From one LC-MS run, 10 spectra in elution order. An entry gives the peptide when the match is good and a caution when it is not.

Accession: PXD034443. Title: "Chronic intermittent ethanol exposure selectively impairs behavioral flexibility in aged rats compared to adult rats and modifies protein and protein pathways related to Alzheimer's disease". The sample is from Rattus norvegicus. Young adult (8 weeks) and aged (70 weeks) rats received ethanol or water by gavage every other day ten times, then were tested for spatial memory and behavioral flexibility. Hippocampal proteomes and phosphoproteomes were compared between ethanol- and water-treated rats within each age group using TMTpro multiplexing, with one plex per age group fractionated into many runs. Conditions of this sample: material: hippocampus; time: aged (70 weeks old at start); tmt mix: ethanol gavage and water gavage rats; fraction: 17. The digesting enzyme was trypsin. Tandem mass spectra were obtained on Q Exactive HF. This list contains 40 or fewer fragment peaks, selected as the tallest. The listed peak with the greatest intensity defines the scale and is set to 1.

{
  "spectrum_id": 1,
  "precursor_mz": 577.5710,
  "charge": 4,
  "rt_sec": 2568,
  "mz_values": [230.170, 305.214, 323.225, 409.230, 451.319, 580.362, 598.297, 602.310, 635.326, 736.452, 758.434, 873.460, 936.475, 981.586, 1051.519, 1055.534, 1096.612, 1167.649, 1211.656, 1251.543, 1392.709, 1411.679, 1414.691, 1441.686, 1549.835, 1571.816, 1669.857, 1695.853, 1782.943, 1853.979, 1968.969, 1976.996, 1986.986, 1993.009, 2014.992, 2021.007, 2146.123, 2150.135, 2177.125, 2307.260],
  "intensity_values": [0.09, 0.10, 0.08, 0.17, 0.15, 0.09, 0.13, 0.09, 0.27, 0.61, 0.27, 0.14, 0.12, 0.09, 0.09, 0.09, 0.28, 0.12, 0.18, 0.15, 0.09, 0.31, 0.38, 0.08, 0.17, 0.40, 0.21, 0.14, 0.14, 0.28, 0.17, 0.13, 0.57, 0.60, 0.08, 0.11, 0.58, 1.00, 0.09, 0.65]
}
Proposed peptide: [TMTpro]-EK[TMTpro]DDAPVADGVEK[TMTpro], carrying a sodium ion in place of a proton (+21.982 Da) at an undetermined site, highly likely
Ions assigned: 451.319 (y1), 580.362 (y2), 736.452 (y4), 873.460 (y5), 1211.656 (y9), 981.586 (b3), 1096.612 (b4), 1167.649 (b5), 1571.816 (b9), 2307.260 (precursor), 305.214 (intact tag)

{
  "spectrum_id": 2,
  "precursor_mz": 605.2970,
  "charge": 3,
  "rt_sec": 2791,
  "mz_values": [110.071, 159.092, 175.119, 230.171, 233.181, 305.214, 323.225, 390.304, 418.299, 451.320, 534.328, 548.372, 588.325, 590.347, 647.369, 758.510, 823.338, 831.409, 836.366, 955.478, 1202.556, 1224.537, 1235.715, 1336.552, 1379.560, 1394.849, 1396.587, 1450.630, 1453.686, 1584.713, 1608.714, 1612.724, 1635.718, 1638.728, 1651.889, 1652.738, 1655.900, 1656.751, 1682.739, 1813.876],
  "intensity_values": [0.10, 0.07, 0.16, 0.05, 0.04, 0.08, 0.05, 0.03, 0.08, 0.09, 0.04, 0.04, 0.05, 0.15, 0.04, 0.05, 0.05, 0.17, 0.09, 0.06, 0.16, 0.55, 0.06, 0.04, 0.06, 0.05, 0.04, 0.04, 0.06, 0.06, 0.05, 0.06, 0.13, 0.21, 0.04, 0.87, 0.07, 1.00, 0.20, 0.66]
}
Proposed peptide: [TMTpro]-IGDGGQEPTTGNWR plus a sodium ion in place of a proton (+21.982 Da), site not determined, about even
Ions assigned: 175.119 (y1), 831.409 (y7), 1224.537 (y11), 1396.587 (y13), 418.299 (b1), 590.347 (b3), 647.369 (b4), 1453.686 (b12), 1379.560 (y13-NH3), 390.304 (a1), 1813.876 (precursor), 159.092 (Imm-W), 305.214 (intact tag)

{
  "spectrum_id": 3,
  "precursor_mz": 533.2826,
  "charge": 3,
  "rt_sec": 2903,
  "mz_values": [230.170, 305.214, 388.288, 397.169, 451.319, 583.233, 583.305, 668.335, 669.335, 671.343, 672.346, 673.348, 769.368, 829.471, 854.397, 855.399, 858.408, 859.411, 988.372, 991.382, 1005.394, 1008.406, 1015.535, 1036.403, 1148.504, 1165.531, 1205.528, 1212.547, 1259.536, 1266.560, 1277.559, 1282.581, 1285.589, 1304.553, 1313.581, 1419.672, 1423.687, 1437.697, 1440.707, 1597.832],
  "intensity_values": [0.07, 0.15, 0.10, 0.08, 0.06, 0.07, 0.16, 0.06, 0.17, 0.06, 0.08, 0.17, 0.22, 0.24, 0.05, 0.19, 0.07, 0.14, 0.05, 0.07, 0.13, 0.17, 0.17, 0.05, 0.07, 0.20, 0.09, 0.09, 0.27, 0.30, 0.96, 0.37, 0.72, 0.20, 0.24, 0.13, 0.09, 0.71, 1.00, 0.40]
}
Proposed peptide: no reliable match

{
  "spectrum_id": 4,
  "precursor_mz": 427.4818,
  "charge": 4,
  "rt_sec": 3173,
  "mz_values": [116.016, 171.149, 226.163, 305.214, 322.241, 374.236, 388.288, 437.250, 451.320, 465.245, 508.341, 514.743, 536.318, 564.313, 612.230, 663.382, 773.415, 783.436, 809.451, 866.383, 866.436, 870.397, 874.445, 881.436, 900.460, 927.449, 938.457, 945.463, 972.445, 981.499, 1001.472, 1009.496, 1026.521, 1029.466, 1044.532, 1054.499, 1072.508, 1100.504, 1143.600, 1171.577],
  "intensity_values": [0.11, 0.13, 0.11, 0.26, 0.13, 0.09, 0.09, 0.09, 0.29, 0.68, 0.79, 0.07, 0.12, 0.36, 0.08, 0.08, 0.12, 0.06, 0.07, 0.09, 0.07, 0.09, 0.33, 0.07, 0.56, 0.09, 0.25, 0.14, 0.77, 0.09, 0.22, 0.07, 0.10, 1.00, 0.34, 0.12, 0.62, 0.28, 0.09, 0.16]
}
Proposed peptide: [TMTpro]-C[Carbamidomethyl]VVVGDGAVGK[TMTpro] with a calcium ion in place of two protons (+37.947 Da); the site is not settled, highly likely
Ions assigned: 451.320 (y1), 226.163 (y1^2), 508.341 (y2), 945.463 (y7), 1044.532 (y8), 1143.600 (y9), 465.245 (b1), 564.313 (b2), 663.382 (b3), 972.445 (b6), 1029.466 (b7), 1100.504 (b8), 927.449 (y7-H2O), 1026.521 (y8-H2O), 437.250 (a1), 536.318 (a2), 1001.472 (a7), 1072.508 (a8), 305.214 (intact tag)

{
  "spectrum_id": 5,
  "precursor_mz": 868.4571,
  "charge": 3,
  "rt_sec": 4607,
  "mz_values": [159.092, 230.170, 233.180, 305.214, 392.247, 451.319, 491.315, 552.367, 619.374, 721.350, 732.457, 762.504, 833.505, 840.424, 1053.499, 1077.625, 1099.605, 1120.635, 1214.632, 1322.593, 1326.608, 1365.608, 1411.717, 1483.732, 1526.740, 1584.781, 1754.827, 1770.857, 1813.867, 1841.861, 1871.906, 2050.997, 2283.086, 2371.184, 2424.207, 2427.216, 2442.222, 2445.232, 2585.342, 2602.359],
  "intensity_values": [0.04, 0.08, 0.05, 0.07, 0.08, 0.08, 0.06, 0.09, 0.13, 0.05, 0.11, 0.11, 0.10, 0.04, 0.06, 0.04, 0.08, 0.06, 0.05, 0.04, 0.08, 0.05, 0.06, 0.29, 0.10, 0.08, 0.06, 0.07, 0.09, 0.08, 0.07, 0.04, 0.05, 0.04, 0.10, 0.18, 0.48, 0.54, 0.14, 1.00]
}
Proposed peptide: [TMTpro]-SVQLTWTPGDDNNSPITK[TMTpro] with a sodium ion in place of a proton (+21.982 Da); the site is not settled, highly likely
Ions assigned: 451.319 (y1), 552.367 (y2), 762.504 (y4), 1077.625 (y7), 1483.732 (y11), 1584.781 (y12), 1770.857 (y13), 1871.906 (y14), 392.247 (b1), 491.315 (b2), 619.374 (b3), 732.457 (b4), 833.505 (b5), 1120.635 (b7), 1411.717 (b10), 1526.740 (b11), 1754.827 (b13), 1841.861 (b14), 1813.867 (a14), 159.092 (Imm-W), 305.214 (intact tag)

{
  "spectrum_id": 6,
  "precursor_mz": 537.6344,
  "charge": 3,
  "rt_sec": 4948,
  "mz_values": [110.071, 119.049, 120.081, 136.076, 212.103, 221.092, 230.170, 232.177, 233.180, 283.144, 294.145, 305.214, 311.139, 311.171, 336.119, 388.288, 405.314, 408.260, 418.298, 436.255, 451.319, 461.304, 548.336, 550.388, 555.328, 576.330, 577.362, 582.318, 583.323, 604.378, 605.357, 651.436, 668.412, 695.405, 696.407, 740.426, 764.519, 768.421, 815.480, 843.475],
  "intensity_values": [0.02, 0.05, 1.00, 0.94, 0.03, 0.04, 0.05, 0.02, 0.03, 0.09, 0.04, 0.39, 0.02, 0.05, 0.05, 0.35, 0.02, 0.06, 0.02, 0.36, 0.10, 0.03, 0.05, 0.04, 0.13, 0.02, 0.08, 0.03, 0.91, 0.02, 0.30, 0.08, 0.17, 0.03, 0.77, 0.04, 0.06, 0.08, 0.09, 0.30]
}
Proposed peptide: [TMTpro]-MFIFYGN[Ammonia-loss]K[TMTpro], more likely than not
Ions assigned: 451.319 (y1), 548.336 (y2), 605.357 (y3), 768.421 (y4), 436.255 (b1), 583.323 (b2), 696.407 (b3), 843.475 (b4), 408.260 (a1), 555.328 (a2), 668.412 (a3), 815.480 (a4), 221.092 (YG internal), 283.144 (FY-CO internal), 311.139 (FY internal), 120.081 (Imm-F), 136.076 (Imm-Y), 305.214 (intact tag)

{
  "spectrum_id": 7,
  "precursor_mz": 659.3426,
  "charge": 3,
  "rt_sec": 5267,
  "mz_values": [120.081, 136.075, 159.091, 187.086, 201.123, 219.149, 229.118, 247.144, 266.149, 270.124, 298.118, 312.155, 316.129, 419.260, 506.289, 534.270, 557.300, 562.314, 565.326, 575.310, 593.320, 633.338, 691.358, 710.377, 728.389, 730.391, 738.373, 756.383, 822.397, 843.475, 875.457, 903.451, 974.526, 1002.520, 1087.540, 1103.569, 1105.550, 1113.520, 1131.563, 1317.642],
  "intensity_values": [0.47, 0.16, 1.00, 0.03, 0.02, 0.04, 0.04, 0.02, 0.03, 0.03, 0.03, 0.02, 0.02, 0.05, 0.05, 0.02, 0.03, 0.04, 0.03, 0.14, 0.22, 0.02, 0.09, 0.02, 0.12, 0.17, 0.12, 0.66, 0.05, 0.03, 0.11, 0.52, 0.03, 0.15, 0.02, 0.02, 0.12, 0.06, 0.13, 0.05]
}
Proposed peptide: [TMTpro]-GAEEMET[Dehydrated]VIPVDIMR, less likely; [TMTpro]-GAEEME[Dehydrated]TVIPVDIMR, less likely
The site of the modification is ambiguous.
Ions assigned, assuming the first: 534.270 (y4), 633.338 (y5), 730.391 (y6), 843.475 (y7), 562.314 (b3), 691.358 (b4), 822.397 (b5)

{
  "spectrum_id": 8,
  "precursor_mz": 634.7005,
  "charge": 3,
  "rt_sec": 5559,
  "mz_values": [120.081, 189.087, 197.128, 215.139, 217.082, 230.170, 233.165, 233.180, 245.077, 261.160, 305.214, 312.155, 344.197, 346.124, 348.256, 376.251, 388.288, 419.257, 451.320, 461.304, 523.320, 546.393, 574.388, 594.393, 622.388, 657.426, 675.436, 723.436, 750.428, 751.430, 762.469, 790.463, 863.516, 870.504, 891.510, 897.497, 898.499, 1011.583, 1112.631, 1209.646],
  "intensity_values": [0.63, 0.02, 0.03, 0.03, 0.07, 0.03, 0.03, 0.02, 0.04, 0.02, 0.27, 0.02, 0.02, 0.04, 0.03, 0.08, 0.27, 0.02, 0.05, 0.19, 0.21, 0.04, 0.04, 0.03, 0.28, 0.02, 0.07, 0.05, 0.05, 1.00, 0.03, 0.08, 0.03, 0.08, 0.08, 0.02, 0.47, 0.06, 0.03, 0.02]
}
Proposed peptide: [TMTpro]-AFVEFLTDE[Dehydrated]IK[TMTpro], more likely than not
Ions assigned: 451.320 (y1), 675.436 (y3), 790.463 (y4), 891.510 (y5), 376.251 (b1), 523.320 (b2), 622.388 (b3), 751.430 (b4), 898.499 (b5), 1011.583 (b6), 1112.631 (b7), 546.393 (y2-H2O), 657.426 (y3-H2O), 1209.646 (b8-H2O), 348.256 (a1), 594.393 (a3), 723.436 (a4), 870.504 (a5), 189.087 (TD-CO internal), 197.128 (LT-H2O internal), 215.139 (LT internal), 217.082 (TD internal), 233.165 (FL-CO internal), 261.160 (FL internal), 120.081 (Imm-F), 305.214 (intact tag)

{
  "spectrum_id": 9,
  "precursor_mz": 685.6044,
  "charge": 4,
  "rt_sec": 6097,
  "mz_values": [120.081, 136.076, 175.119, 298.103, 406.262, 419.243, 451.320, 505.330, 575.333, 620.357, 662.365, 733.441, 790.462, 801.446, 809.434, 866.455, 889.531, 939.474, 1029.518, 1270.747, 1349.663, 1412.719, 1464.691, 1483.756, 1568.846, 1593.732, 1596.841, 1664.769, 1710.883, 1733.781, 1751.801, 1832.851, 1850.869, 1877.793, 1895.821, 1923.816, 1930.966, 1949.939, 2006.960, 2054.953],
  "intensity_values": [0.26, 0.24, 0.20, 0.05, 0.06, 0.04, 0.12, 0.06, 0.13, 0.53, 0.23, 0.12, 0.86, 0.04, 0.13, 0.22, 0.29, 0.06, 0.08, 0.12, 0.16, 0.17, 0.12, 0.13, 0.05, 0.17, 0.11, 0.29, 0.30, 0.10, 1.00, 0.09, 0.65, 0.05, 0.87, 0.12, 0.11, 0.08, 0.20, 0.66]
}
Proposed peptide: [TMTpro]-TVDIGVVSAEDALNYGFSGVMLR and a sodium ion in place of a proton (+21.982 Da), position not fixed by the fragments, highly likely
Ions assigned: 175.119 (y1), 419.243 (y3), 575.333 (y5), 662.365 (y6), 809.434 (y7), 866.455 (y8), 1029.518 (y9), 1464.691 (y13), 1593.732 (y14), 1664.769 (y15), 1751.801 (y16), 1850.869 (y17), 1949.939 (y18), 2006.960 (y19), 406.262 (b1), 505.330 (b2), 620.357 (b3), 733.441 (b4), 790.462 (b5), 889.531 (b6), 1412.719 (b11), 1483.756 (b12), 1596.841 (b13), 1710.883 (b14), 1930.966 (b16), 1733.781 (y16-H2O), 1832.851 (y17-H2O), 1568.846 (a13), 120.081 (Imm-F), 136.076 (Imm-Y)

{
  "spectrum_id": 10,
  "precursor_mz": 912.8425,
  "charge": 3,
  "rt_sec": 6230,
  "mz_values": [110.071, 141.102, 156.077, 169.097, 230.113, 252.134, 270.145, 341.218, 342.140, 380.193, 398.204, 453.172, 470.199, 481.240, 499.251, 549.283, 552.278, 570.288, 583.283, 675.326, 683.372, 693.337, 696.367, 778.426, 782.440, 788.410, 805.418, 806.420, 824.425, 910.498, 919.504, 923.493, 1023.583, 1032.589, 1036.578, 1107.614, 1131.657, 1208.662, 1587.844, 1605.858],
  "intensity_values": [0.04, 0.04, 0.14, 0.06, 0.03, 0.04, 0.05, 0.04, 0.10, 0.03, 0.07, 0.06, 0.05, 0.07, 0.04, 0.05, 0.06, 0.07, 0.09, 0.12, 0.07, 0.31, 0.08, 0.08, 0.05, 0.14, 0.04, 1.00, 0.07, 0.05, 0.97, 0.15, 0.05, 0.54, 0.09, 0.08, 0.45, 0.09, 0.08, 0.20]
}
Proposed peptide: [TMTpro]-EDGSIIIVPATQTAIVQLLQGEH, almost certain
Ions assigned: 156.077 (y1), 342.140 (y3), 470.199 (y4), 583.283 (y5), 696.367 (y6), 824.425 (y7), 923.493 (y8), 1036.578 (y9), 1107.614 (y10), 1208.662 (y11), 1605.858 (y15), 549.283 (b2), 693.337 (b4), 806.420 (b5), 919.504 (b6), 1032.589 (b7), 1131.657 (b8), 453.172 (y4-NH3), 1587.844 (y15-H2O), 675.326 (b4-H2O), 788.410 (b5-H2O), 778.426 (a5), 141.102 (PA-CO internal), 169.097 (PA internal), 230.113 (TQ internal), 252.134 (PAT-H2O internal), 270.145 (PAT internal), 341.218 (IVQ internal), 398.204 (PATQ internal), 499.251 (PATQT internal), 570.288 (PATQTA internal), 110.071 (Imm-H)